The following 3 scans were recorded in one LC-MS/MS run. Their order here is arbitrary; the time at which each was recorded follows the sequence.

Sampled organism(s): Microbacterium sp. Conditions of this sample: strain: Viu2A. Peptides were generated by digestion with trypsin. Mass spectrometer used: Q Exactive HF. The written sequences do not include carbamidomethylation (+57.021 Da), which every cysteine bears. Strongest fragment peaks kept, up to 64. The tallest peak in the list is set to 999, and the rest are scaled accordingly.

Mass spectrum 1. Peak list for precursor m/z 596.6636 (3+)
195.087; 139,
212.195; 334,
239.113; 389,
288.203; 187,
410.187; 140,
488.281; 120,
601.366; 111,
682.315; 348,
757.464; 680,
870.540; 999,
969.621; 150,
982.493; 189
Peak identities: 288.203 (y_2+) | 488.281 (y_4+) | 601.366 (y_5+) | 757.464 (y_7+) | 870.540 (y_8+) | 239.113 (b_2+) | 682.315 (b_6+) | 410.187 (b_7++)
What it could be: {"THDSLQHVLGVIAELR": "confident"}
Elution time: 104.6 minutes

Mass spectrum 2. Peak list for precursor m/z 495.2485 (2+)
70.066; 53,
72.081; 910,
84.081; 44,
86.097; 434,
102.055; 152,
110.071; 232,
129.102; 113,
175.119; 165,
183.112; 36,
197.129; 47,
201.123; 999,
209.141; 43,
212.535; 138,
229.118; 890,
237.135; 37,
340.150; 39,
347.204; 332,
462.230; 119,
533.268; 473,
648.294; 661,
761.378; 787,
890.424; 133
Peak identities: 175.119 (y_1+) | 347.204 (y_3+) | 462.230 (y_4+) | 533.268 (y_5+) | 648.294 (y_6+) | 761.378 (y_7+) | 890.424 (y_8+) | 229.118 (b_2+) | 201.123 (a_2+) | 72.081 (V immonium) | 86.097 (L/I immonium) | 102.055 (E immonium)
What it could be: {"VEIDADTAR": "confident"}
Elution time: 29.5 minutes

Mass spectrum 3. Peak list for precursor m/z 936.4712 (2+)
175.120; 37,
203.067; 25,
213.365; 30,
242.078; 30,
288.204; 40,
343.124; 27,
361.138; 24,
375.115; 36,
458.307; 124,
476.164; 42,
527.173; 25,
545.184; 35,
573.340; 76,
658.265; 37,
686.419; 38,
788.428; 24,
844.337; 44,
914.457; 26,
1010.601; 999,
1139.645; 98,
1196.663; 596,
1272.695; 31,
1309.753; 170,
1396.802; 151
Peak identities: 175.120 (y_1+) | 288.204 (y_2+) | 458.307 (y_4+) | 573.340 (y_5+) | 686.419 (y_6+) | 1010.601 (y_9+) | 1139.645 (y_10+) | 1196.663 (y_11+) | 1309.753 (y_12+) | 203.067 (b_2+) | 375.115 (b_4+) | 476.164 (b_5+) | 242.078 (b_3-H2O+) | 545.184 (b_6-H2O+) | 658.265 (b_7-H2O+) | 844.337 (b_9-H2O+) | 361.138 (internal SGDT)
What it could be: {"DSGDTSLGEPQVLDAVIR": "confident"}
Elution time: 101.2 minutes